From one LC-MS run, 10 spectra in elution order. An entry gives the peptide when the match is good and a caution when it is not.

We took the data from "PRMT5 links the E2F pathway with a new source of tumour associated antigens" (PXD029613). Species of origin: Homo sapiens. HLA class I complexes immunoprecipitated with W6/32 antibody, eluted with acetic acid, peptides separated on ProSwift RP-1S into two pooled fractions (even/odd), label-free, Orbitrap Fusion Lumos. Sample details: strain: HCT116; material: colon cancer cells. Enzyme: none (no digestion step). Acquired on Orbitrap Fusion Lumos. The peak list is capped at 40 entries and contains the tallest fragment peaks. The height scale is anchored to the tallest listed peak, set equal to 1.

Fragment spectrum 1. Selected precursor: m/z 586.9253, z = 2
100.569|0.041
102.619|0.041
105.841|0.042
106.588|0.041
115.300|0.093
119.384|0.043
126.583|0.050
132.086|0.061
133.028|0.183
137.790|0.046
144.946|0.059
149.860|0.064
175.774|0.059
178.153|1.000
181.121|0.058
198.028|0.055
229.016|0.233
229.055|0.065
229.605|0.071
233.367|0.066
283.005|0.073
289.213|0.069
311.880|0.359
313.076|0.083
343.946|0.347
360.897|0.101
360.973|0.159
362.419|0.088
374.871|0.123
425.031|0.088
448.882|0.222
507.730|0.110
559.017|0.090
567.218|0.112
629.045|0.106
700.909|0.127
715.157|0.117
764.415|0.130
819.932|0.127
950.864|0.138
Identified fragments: no ion series assigned
Call: no reliable match

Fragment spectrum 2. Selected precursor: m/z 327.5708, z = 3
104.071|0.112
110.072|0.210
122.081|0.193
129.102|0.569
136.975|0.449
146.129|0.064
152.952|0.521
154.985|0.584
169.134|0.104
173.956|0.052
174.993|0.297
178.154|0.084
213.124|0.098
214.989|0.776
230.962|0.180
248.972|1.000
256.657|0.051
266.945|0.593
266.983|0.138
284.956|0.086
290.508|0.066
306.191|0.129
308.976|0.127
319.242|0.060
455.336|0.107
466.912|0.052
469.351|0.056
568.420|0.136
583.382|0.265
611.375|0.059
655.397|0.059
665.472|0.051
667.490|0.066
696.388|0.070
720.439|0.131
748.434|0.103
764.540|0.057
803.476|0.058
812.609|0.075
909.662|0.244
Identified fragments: no ion series assigned
Call: none found

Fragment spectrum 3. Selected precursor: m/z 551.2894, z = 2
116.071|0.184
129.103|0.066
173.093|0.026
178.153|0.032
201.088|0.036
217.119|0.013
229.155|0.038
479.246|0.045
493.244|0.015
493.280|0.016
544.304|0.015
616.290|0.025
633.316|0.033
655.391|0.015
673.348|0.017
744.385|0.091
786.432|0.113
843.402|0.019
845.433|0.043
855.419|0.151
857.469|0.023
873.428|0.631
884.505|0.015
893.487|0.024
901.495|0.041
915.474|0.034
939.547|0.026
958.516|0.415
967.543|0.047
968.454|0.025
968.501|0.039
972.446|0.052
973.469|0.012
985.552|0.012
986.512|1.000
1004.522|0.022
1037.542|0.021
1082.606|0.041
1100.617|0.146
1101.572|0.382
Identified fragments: 116.071 (y1), 229.155 (y2), 901.495 (y7), 201.088 (b2), 616.290 (b5), 744.385 (b6), 873.428 (b7), 986.512 (b8), 855.419 (b7-H2O), 968.501 (b8-H2O), 173.093 (a2), 845.433 (a7), 958.516 (a8), 1101.572 (prec), 544.304 (int MRQK)
Call: AEMRQKEIP [very strong]

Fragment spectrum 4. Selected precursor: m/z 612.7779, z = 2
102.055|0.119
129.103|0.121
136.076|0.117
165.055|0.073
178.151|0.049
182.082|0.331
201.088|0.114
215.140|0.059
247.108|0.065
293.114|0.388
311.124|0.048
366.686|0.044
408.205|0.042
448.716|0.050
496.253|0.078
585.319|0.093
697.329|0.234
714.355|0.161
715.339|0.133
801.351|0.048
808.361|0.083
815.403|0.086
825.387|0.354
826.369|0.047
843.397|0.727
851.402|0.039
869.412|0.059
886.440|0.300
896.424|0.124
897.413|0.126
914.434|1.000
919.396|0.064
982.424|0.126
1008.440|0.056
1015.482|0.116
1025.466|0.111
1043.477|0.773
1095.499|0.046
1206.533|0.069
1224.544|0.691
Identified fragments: 182.082 (y1), 311.124 (y2), 982.424 (y8), 1095.499 (y9), 715.339 (b6), 843.397 (b7), 914.434 (b8), 1043.477 (b9), 293.114 (y2-H2O), 496.253 (b4-H2O), 697.329 (b6-H2O), 825.387 (b7-H2O), 826.369 (b7-NH3), 896.424 (b8-H2O), 897.413 (b8-NH3), 448.716 (b8-H2O^2), 1025.466 (b9-H2O), 102.055 (a1), 215.140 (a2), 815.403 (a7), 886.440 (a8), 1015.482 (a9), 1224.544 (prec), 201.088 (int AE), 136.076 (immonium Y)
Call: ELDRSNQAEY [very strong]

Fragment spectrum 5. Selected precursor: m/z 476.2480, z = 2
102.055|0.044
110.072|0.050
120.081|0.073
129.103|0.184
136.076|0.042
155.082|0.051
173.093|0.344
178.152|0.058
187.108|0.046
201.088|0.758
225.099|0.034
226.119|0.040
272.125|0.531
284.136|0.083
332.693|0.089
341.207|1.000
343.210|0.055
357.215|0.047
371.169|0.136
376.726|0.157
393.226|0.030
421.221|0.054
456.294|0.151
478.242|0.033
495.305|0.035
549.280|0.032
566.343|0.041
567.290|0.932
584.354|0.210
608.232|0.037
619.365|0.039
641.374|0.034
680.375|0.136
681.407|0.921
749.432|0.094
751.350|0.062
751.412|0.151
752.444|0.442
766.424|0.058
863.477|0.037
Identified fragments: 284.136 (y3), 371.169 (y4), 567.290 (y6), 680.375 (y7), 751.412 (y8), 201.088 (b2), 272.125 (b3), 549.280 (y6-H2O), 173.093 (a2), 225.099 (int SH), 421.221 (int PVSH), 478.242 (int PVSHG), 102.055 (immonium E), 110.072 (immonium H)
Call: AEALPVSHGA [very strong]
Likely also present: AEAPQLRPA, charge 2, m/z 476.76; its peaks: 187.108 (y2), 343.210 (y3), 456.294 (y4), 584.354 (y5), 681.407 (y6), 752.444 (y7), 766.424 (b7), 863.477 (b8)

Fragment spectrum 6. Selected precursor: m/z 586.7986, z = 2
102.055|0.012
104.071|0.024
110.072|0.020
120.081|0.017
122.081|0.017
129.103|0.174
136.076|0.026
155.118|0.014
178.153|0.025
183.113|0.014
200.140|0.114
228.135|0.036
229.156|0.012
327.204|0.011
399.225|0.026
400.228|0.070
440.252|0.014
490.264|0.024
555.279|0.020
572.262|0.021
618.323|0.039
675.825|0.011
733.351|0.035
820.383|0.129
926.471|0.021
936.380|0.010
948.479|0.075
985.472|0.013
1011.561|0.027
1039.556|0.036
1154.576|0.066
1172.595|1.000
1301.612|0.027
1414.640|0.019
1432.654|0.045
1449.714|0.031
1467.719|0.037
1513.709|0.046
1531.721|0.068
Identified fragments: 490.264 (y4), 618.323 (y5), 733.351 (y6), 820.383 (y7), 948.479 (y8), 440.252 (b4), 555.279 (b5), 926.471 (b8), 1039.556 (b9), 1011.561 (a9), 1172.595 (prec)
Call: (pyro)-QLKSDQSRLD [very strong]

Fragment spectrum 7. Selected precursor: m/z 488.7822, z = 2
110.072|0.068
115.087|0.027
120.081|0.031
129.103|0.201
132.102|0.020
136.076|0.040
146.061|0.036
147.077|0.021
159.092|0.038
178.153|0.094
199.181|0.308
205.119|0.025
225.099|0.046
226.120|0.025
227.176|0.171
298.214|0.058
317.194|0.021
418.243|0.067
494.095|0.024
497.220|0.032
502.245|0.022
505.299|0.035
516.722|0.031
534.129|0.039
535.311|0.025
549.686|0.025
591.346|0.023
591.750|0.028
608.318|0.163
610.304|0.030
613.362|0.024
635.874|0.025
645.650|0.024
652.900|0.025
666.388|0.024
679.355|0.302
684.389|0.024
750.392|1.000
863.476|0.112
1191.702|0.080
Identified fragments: 679.355 (y6), 750.392 (y7), 863.476 (y8), 227.176 (b2), 298.214 (b3), 199.181 (a2), 226.120 (int QP), 110.072 (immonium H)
Call: ILAQHAQPV [weak]

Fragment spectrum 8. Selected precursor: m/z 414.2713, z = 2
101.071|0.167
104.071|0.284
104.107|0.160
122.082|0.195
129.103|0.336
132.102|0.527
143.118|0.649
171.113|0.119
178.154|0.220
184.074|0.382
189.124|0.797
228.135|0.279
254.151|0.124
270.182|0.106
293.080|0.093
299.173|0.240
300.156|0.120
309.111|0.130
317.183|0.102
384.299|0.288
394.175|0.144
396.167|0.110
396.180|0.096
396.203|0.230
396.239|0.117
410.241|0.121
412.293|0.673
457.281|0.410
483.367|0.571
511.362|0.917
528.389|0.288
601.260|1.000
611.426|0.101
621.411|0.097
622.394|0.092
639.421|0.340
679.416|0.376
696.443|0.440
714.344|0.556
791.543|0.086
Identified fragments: 132.102 (y1), 189.124 (y2), 317.183 (y3), 412.293 (b4), 511.362 (b5), 639.421 (b6), 696.443 (b7), 171.113 (y2-H2O), 299.173 (y3-H2O), 300.156 (y3-NH3), 621.411 (b6-H2O), 622.394 (b6-NH3), 679.416 (b7-NH3), 384.299 (a4), 483.367 (a5), 611.426 (a6), 270.182 (int GIV), 101.071 (immonium Q)
Call: KLGIVQGI [strong]

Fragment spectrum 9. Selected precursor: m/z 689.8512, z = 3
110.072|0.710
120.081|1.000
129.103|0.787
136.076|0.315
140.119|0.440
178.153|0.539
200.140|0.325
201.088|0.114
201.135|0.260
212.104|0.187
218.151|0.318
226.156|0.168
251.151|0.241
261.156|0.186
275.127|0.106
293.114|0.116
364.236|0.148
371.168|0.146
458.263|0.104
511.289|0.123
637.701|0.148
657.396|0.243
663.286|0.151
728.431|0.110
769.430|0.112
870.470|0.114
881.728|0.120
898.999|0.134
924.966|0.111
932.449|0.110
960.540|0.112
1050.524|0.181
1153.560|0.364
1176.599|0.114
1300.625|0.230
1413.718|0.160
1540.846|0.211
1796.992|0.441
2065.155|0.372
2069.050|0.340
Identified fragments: no ion series assigned
Call: no confident match

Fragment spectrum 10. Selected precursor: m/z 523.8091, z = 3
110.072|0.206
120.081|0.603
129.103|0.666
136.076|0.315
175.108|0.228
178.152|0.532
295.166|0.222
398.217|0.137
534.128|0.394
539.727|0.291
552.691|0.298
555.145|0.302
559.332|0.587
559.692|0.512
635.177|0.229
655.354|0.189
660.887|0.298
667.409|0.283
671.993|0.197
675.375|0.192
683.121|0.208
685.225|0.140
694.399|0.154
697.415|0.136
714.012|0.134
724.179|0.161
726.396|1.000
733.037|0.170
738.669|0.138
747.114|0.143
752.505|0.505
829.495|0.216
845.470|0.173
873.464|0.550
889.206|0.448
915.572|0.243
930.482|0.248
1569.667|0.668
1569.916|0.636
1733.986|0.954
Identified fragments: no ion series assigned
Call: none found